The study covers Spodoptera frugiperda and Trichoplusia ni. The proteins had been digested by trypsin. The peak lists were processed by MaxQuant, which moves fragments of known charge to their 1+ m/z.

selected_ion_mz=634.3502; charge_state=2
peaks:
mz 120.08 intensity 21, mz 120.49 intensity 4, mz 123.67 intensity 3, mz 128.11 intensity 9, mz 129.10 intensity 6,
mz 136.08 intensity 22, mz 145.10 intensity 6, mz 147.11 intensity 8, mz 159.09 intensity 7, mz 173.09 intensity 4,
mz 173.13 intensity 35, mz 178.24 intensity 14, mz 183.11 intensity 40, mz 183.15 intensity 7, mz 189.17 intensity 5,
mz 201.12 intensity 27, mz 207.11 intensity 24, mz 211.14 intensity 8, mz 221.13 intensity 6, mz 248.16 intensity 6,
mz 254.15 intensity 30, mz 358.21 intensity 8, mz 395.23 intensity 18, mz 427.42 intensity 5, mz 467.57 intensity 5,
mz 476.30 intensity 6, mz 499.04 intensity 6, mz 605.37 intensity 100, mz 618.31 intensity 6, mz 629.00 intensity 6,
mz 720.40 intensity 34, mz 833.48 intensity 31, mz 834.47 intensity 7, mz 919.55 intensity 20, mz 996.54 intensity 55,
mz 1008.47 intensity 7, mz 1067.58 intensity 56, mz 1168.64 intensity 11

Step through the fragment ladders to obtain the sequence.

The precursor appears at m/z 634.3502 with charge 2+; its neutral mass is 1266.686 Da.

y series, read from the C-terminus, starting from water plus a proton (19.018):
y1 147.11: +128.09 = K
y2 248.16: +101.05 = T
y3 395.23: +147.07 = F
y5 605.37: +210.14 = a gap that could be L/I + P
y6 720.40: +115.03 = D
y7 833.48: +113.08 = L/I
y8 996.54: +163.06 = Y
y9 1067.58: +71.04 = A
y10 1168.64: +101.06 = T
From: last y ion; to: whole peptide (MH+); difference: 99.05 = V

These singly charged ions give only part of the sequence: VTAYLD[210.14 Da]FTK. Leu and Ile weigh the same, so both are written L.

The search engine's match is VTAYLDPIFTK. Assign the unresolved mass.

PI accounts for the 210.14 gap (calc. 210.137).
Whole peptide: calculated 1266.686 Da, measured 1266.686.

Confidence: near certain
Peak labels: 147.11 -> y1; 248.16 -> y2; 395.23 -> y3; 605.37 -> y5; 720.40 -> y6; 833.48 -> y7; 996.54 -> y8; 1067.58 -> y9; 1168.64 -> y10; 201.12 -> b2; 129.10 -> y1-H2O; 183.11 -> b2-H2O; 254.15 -> b3-H2O; 173.13 -> a2; 145.10 -> int. TA-CO; 173.09 -> int. TA; 183.15 -> int. PI-CO; 211.14 -> int. PI; 358.21 -> int. PIF; 120.08 -> F immonium; 136.08 -> Y immonium